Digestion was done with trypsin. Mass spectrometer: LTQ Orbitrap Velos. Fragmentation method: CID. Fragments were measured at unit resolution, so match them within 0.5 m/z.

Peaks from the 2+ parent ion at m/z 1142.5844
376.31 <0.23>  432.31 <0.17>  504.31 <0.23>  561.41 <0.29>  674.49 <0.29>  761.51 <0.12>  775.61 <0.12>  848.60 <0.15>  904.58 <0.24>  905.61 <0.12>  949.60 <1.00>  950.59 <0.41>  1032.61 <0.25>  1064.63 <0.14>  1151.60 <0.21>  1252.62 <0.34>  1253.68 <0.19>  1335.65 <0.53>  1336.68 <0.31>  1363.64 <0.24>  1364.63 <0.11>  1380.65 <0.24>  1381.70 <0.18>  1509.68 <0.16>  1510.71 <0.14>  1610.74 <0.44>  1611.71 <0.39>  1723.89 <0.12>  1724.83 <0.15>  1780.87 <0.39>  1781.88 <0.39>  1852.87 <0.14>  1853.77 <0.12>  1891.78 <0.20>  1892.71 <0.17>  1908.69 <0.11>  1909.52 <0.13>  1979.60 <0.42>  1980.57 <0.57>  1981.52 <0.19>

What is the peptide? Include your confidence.
(itraq8)-AQGLTEQTSDTSSLESVAR
Conf.: confident

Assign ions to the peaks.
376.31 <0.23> [b1]  432.31 <0.17> [y4]  504.31 <0.23> [b2]  561.41 <0.29> [b3 or y5]  674.49 <0.29> [b4 or y6]  761.51 <0.12> [y7]  775.61 <0.12> [b5]  848.60 <0.15> [y8]  904.58 <0.24> [b6]  905.61 <0.12> [b6 iso1]  949.60 <1.00> [y9]  950.59 <0.41> [y9 iso1]  1032.61 <0.25> [b7]  1064.63 <0.14> [y10]  1151.60 <0.21> [y11]  1252.62 <0.34> [y12]  1253.68 <0.19> [y12 iso1]  1335.65 <0.53> [b10]  1336.68 <0.31> [b10 iso1]  1363.64 <0.24> [y13-NH3]  1364.63 <0.11> [y13-NH3 iso1]  1380.65 <0.24> [y13]  1381.70 <0.18> [y13 iso1]  1509.68 <0.16> [y14]  1510.71 <0.14> [y14 iso1]  1610.74 <0.44> [y15]  1611.71 <0.39> [y15 iso1]  1723.89 <0.12> [y16 or b14]  1724.83 <0.15> [?]  1780.87 <0.39> [y17]  1781.88 <0.39> [y17 iso1]  1852.87 <0.14> [b15]  1853.77 <0.12> [b15 iso1]  1891.78 <0.20> [?]  1892.71 <0.17> [?]  1908.69 <0.11> [?]  1909.52 <0.13> [?]  1979.60 <0.42> [?]  1980.57 <0.57> [?]  1981.52 <0.19> [?]

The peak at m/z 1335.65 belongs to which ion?
Peak m/z 1335.65 -> b10: the first 10 residues (AQGLTEQTSD), charge 1+.